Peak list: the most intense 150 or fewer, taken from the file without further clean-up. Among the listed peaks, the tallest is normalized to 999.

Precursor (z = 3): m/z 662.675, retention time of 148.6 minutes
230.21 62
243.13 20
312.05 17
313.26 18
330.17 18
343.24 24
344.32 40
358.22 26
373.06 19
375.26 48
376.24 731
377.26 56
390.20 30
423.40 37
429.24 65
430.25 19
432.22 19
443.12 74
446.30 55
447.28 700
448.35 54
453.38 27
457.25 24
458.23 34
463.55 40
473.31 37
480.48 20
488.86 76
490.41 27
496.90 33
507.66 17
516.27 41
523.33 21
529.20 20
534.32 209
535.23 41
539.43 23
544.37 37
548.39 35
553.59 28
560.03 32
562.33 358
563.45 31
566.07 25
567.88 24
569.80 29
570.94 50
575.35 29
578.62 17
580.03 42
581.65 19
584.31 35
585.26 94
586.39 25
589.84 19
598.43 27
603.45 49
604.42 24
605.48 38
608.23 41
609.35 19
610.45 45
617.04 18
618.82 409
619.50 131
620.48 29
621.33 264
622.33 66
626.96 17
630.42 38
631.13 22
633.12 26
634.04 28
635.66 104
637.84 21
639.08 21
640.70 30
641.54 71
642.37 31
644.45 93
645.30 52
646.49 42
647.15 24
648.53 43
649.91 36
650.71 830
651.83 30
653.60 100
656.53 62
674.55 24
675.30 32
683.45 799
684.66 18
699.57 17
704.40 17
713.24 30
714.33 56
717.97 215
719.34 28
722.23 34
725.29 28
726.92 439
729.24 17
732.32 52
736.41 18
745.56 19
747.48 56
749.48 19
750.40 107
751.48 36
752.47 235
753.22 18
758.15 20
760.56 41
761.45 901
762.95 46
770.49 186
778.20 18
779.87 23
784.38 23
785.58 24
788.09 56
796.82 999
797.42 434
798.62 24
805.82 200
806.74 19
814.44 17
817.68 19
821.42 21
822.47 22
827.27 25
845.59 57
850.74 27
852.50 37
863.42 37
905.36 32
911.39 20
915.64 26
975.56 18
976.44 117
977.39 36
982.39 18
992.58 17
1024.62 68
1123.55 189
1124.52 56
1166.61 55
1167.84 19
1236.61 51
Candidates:
- (+229.16)-QWSNC(+57.02)AFLESSAK(+229.16) | 99%
PTMs: a TMT 6/10/11-plex tag on the N-terminus, carbamidomethylation on C5 and a TMT 6/10/11-plex tag on K13; Molecular formula: C82[13C]8H138N20[15N]2O26S; Matched intensity: 57%; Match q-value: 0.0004; Protein: Ras-related protein Rap-1b (Rap1b, Q62636); Residues: 137-149; Measured neutral mass: 1985.003 Da; Order taken from the database: Q1-W2, S3-C5
Assignments:
376.24,y1
447.28,y2
534.32,y3
621.33,y4
750.40,y5
863.42,y6
544.37,b2
905.36,b5
976.44,b6
1123.55,b7
562.33,b7(2+)
1236.61,b8
618.82,b8(2+)
683.45,b9(2+)
726.92,b10(2+)
770.49,b11(2+)
805.82,b12(2+)
717.97,b10-18(2+)
761.45,b11-18(2+)
796.82,b12-18(2+)
377.26,y1 M+1
448.35,y2 M+1
535.23,y3 M+1
622.33,y4 M+1
751.48,y5 M+1
977.39,b6 M+1
1124.52,b7 M+1

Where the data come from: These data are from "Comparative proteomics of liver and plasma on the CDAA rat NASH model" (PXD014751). Sample from Rattus norvegicus. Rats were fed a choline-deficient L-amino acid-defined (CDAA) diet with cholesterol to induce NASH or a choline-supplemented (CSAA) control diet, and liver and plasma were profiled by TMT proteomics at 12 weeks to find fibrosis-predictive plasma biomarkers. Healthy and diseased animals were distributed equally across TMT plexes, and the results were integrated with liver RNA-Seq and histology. The sample: strain: Han Wistar (RjHan:WI); time: 12 weeks on diet; diet: CDAA and CSAA animals mixed in one TMT plex. The protease here was trypsin. Acquisition details: instrument Orbitrap Fusion Lumos, fragmentation CID. Expect fragment mass errors of up to 0.5 m/z.